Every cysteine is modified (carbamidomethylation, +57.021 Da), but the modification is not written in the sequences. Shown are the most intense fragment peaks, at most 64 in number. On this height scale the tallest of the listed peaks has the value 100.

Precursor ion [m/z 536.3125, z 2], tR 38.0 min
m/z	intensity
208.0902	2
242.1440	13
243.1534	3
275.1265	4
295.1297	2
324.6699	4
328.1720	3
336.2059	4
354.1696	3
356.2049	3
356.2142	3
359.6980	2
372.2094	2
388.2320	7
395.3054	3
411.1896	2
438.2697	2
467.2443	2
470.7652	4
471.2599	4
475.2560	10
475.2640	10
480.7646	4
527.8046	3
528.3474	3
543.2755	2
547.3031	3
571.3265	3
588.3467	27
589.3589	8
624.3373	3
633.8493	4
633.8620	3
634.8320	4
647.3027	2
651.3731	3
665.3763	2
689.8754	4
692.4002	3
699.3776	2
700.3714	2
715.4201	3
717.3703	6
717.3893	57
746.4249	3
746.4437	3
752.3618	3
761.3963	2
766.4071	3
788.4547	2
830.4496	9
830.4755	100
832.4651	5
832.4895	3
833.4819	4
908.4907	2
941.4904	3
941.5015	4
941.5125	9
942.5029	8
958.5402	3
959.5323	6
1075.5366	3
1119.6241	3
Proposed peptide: IQIEISNVR
P(correct): 99%
Modifications: none
Formula: C46H82N14O15
Matched intensity: 54%
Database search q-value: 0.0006
Source protein: Phosphoserine phosphatase (NEF87_004048, A0ABY6HWM6)
Protein's organism: Candidatus Lokiarchaeum
Stretches of unproven order: N7-R9
Ions assigned: 830.48 -> y7+; 717.39 -> y6+; 588.35 -> y5+; 475.26 -> y4+; 388.23 -> y3+; 941.50 -> y8-NH3+; 470.77 -> y8-H2O++; 471.26 -> y8-NH3++; 571.33 -> y5-NH3+; 958.54 -> y8+; 527.80 -> precursor-NH3++; 700.37 -> y6-NH3+; 699.38 -> y6-H2O+

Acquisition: The sample originates from Candidatus Lokiarchaeum ossiferum. Sample details: material: formaldehyde-crosslinked cell lysate; treatment: anti-Lokiactin antibody pull-down; extract: immunoprecipitation, on-bead digest. The peptides result from digestion with trypsin. Analysis was carried out on timsTOF HT.